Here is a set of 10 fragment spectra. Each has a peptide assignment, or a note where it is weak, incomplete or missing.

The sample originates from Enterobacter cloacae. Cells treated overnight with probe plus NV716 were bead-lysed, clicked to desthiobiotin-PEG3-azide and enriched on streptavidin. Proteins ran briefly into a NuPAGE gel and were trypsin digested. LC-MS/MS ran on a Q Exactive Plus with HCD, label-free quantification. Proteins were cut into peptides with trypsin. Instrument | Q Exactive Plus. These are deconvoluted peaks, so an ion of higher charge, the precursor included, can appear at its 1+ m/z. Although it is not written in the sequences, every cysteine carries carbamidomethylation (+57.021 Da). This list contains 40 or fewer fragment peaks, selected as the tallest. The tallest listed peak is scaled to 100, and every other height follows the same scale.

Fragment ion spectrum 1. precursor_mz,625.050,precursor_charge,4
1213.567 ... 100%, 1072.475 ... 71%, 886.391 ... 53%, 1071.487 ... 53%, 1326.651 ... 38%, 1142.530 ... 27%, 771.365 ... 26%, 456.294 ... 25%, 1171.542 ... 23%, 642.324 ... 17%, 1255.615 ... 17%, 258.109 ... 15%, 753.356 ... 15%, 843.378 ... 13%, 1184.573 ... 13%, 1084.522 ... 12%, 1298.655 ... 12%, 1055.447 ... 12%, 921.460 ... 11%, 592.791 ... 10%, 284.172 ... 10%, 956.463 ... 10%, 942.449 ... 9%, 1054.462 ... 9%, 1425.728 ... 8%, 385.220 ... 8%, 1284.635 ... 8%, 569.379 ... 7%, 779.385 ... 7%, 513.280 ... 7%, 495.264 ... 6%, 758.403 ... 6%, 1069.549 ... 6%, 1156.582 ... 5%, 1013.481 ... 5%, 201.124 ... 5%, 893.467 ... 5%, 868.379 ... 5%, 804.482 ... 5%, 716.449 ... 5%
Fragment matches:
- b10, 1213.567
- y8, 1072.475
- y7, 886.391
- b11, 1326.651
- y6, 771.365
- y9, 1171.542
- y5, 642.324
- b3, 258.109
- y6-18, 753.356
- b9, 1084.522
- a11, 1298.655
- y8-17, 1055.447
- b8, 921.460
- y2, 284.172
- y8-18, 1054.462
- b12, 1425.728
- y3, 385.220
- y10, 1284.635
- y4, 513.280
- y4-18, 495.264
- b7, 758.403
- a8, 893.467
- y7-18, 868.379
Sequence: AADLLHHYYEIVWDEEQTHK
ID confidence: almost certain, 99%
Elemental formula: C114H161N29O35
Intensity explained: 68%

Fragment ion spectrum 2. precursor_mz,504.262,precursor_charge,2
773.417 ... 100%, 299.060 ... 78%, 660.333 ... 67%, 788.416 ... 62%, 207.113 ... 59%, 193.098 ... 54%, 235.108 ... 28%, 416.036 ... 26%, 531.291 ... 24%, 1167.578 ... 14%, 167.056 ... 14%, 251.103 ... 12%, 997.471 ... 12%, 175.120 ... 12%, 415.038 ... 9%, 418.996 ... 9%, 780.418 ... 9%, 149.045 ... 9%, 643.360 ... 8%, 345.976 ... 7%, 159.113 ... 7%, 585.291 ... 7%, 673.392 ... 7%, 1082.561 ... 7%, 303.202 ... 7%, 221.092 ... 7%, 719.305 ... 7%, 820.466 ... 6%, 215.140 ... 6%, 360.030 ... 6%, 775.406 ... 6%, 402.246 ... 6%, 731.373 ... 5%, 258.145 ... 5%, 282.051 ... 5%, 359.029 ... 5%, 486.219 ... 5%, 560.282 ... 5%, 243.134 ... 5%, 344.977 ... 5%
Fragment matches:
- y6, 773.417
- y5, 660.333
- a2, 207.113
- b2, 235.108
- y4, 531.291
- y1, 175.120
- LE-28 internal, 215.140
- y3, 402.246
- LEEN internal, 486.219
- LE internal, 243.134
Sequence: AYLEENLR
ID confidence: almost certain, 99%
Elemental formula: C44H70N12O15
Intensity explained: 43%

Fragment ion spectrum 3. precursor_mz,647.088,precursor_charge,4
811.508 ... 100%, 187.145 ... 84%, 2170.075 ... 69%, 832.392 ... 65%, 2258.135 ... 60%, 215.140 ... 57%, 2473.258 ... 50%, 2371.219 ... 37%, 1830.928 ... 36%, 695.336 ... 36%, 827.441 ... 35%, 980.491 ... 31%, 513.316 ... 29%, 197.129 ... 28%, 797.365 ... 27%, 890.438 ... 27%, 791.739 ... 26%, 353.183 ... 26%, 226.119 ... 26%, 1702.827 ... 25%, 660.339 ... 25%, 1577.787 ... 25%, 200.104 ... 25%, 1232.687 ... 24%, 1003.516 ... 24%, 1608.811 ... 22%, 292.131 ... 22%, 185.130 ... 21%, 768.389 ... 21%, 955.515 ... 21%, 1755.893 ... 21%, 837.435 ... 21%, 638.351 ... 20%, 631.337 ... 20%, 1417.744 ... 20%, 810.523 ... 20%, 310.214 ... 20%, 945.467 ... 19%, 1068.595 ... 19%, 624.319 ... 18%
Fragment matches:
- a2, 187.145
- y18-17, 2170.075
- y6, 832.392
- y19, 2258.135
- b2, 215.140
- y20, 2371.219
- y15, 1830.928
- y5, 695.336
- y16(2+), 980.491
- b2-18, 197.129
- y14, 1702.827
- AQ internal, 200.104
- LA internal, 185.130
- y6-64, 768.389
- b3-18, 310.214
- y7, 945.467
Sequence: LTLAQVEKLEDVTAELHQM(ox)CLK
ID confidence: highly likely, 90%
Elemental formula: C111H189N29O37S2
Intensity explained: 49%

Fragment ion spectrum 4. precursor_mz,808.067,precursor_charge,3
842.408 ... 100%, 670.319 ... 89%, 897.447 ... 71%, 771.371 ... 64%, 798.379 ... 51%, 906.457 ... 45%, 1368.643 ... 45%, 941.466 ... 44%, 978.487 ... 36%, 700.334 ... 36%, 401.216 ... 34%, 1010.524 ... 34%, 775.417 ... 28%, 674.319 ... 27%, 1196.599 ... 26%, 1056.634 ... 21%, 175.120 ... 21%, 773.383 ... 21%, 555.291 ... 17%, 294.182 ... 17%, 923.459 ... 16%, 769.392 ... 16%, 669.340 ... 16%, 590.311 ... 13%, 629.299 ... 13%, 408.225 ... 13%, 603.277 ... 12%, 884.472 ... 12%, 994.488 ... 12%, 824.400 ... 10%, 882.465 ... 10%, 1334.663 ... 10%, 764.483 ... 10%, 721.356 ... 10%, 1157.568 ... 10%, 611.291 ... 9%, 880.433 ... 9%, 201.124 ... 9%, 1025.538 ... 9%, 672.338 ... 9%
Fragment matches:
- y9, 978.487
- y1, 175.120
- y5, 590.311
- y6, 721.356
- b11, 1157.568
Sequence: DHGSLVSLSNFSTVGSLMGNLMR
ID confidence: about even, 60%
Close rivals: something else (about even, 40%)

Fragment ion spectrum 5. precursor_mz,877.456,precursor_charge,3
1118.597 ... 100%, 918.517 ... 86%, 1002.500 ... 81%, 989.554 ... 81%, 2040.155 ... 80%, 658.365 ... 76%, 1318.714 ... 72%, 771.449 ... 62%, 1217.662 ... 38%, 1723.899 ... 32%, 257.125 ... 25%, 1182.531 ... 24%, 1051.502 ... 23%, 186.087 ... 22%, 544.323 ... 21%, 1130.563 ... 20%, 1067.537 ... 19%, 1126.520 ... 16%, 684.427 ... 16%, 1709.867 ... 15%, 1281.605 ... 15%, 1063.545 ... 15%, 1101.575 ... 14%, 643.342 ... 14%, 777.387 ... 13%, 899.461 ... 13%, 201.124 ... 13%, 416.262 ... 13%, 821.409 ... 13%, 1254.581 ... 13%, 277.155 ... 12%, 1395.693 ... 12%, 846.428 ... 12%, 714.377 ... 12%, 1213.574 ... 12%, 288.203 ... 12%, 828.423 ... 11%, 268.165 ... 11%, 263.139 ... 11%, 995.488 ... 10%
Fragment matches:
- y9, 1118.597
- y7, 918.517
- y8, 989.554
- y5, 658.365
- y11, 1318.714
- y6, 771.449
- y10, 1217.662
- b3, 257.125
- b2, 186.087
- y4, 544.323
- y20(2+), 1101.575
- b10, 899.461
- VT internal, 201.124
- y3, 416.262
- b15-18, 1395.693
- b8, 714.377
- b13, 1213.574
- y2, 288.203
- b9, 828.423
Sequence: GQAATTALNAANEVTVEAFLNQQIR
ID confidence: almost certain, 99%
Elemental formula: C112H184N34O39
Intensity explained: 60%

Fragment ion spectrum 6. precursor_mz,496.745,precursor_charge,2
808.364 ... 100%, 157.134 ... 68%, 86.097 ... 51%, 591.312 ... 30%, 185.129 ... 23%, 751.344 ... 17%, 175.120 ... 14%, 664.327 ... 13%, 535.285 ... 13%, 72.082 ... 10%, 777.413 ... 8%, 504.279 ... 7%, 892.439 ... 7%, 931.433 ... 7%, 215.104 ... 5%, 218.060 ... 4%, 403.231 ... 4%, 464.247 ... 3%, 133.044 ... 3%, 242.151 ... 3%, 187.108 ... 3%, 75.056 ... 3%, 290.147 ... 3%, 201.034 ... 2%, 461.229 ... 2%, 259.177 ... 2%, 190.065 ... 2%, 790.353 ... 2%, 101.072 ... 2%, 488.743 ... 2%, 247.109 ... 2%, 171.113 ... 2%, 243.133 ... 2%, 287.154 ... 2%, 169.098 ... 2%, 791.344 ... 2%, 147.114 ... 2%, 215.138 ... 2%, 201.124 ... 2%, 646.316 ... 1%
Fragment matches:
- y7, 808.364
- a2, 157.134
- imm L/I, 86.097
- y5, 591.312
- b2, 185.129
- y6, 751.344
- y1, 175.120
- y4, 504.279
- GC internal, 218.060
- y3, 403.231
- imm C(cam), 133.044
- b3, 242.151
- y2, 290.147
- y8(2+), 461.229
- GC-28 internal, 190.065
- y7-18, 790.353
- LG internal, 171.113
- y5-18(2+), 287.154
- y7-17, 791.344
- TI internal, 215.138
Sequence: ALGCSTIDR
ID confidence: almost certain, 99%
Elemental formula: C39H69N13O15S
Intensity explained: 79%

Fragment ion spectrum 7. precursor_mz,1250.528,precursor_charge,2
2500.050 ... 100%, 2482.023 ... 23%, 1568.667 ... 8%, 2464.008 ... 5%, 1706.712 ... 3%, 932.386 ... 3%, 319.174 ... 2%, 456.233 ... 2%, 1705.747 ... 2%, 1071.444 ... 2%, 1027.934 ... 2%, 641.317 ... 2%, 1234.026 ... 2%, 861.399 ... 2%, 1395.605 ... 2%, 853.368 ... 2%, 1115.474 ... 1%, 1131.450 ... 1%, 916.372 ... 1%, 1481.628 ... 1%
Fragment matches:
- precursor, 2500.050
- y16, 1568.667
- b9, 932.386
- y3, 319.174
- y4, 456.233
- y17, 1705.747
- y6, 641.317
- y8, 861.399
- y17(2+), 853.368
- y15, 1481.628
Sequence: SGQSSYGQHSSGSSQSSGYGQHGSR
ID confidence: highly likely, 90%
Elemental formula: C98H146N36O42
Intensity explained: 74%

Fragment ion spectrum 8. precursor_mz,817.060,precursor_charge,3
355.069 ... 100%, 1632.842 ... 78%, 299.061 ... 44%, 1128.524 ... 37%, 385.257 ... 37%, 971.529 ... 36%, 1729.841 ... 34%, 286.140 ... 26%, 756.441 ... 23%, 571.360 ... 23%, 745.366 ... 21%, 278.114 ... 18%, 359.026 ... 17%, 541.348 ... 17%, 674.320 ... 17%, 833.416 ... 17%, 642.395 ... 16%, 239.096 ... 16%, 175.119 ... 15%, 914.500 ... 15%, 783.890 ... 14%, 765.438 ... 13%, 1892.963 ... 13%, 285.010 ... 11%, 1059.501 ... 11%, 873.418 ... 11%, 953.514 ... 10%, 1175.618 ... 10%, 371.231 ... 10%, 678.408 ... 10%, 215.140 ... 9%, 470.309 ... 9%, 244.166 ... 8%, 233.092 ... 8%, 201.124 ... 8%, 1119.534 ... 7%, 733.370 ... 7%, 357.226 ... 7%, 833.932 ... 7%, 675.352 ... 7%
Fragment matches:
- y3, 385.257
- y17, 1729.841
- b2, 278.114
- y5, 541.348
- y1, 175.119
- y7, 765.438
- y20-64, 1892.963
- y6, 678.408
Sequence: YNTNGGIVTGDGM(ox)GM(ox)ALSHGVPLR
ID confidence: highly likely, 90%
Elemental formula: C102H165N31O35S2
Intensity explained: 20%

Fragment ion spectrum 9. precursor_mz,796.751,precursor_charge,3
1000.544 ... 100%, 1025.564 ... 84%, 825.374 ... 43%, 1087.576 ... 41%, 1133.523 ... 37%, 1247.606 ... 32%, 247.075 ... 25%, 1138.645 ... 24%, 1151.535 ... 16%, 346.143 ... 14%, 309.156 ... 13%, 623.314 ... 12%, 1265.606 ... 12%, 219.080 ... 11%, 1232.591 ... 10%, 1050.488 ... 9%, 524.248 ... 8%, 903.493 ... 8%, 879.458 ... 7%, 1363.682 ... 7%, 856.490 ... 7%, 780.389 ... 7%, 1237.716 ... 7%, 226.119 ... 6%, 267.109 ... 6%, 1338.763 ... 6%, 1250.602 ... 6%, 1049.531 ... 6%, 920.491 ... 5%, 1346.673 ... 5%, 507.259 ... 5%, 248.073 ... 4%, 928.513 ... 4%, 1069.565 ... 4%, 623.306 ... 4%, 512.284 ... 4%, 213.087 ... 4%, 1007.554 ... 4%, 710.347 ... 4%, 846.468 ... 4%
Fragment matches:
- y9, 1025.564
- b8, 825.374
- b11-18, 1133.523
- y10, 1138.645
- b11, 1151.535
- b6, 623.314
- b12-18, 1232.591
- b10, 1050.488
- b5, 524.248
- b13, 1363.682
- y11, 1237.716
- PQ internal, 226.119
- b2, 267.109
- y12, 1338.763
- b12, 1250.602
- y8, 928.513
- y4, 512.284
- DP internal, 213.087
- y9-18, 1007.554
- b7, 710.347
Sequence: HESGIVSDPQTVLPTTTLHEVK
ID confidence: almost certain, 99%
Elemental formula: C104H170N28O36
Intensity explained: 49%

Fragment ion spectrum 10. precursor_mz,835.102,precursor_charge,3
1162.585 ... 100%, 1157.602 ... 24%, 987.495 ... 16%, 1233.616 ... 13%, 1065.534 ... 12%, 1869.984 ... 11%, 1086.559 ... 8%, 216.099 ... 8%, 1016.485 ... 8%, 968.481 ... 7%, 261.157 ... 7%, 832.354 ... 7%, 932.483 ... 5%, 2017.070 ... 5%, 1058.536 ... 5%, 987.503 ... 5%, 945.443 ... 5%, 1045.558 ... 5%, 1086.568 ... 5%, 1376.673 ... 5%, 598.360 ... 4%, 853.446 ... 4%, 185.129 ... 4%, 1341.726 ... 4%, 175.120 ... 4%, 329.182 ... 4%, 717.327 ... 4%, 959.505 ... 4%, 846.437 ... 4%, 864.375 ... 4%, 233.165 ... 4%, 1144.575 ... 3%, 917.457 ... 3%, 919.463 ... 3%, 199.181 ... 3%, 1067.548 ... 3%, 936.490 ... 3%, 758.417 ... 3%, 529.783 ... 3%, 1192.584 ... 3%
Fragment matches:
- y10, 1162.585
- b12, 1157.602
- b10, 987.495
- y11, 1233.616
- y9, 1065.534
- b11, 1086.559
- y8, 968.481
- y21-17(2+), 1058.536
- b6, 598.360
- y7, 853.446
- LA internal, 185.129
- b14, 1341.726
- AGVT internal, 329.182
- PPDMYL internal, 717.327
- a10, 959.505
- y10-18, 1144.575
Sequence: KELAGVTGCAVAIAPPDMYLDLAK
ID confidence: highly likely, 90%
Elemental formula: C111H183N27O34S2
Intensity explained: 66%